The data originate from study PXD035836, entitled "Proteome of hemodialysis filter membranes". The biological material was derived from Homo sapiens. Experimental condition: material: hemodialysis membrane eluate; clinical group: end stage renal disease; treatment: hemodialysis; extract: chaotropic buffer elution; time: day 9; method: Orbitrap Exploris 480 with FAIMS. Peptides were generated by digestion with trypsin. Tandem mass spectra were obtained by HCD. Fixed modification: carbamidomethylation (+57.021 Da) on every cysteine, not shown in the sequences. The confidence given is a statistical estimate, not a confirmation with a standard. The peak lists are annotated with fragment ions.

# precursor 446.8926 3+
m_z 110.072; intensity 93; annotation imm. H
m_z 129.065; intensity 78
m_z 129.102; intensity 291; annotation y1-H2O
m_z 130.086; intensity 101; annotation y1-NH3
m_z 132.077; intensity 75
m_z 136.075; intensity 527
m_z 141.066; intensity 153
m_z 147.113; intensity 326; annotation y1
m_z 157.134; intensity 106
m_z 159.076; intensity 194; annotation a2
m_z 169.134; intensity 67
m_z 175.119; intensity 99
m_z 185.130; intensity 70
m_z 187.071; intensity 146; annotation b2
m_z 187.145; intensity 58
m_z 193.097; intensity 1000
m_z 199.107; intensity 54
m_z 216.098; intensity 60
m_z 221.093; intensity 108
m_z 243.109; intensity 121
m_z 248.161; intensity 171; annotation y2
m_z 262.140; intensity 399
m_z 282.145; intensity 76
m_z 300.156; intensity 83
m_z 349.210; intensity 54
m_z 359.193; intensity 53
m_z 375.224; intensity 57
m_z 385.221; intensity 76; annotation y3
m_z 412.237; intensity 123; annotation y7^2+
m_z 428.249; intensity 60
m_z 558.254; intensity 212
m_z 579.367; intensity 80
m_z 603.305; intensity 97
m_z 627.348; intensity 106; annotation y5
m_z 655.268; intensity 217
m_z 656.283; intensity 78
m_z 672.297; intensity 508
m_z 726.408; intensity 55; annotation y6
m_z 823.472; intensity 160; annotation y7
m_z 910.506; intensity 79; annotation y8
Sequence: GENQSPVELHTK 0.99
Modifications: none
Cleavages seen: 8 of 11
Protein's organism: Homo sapiens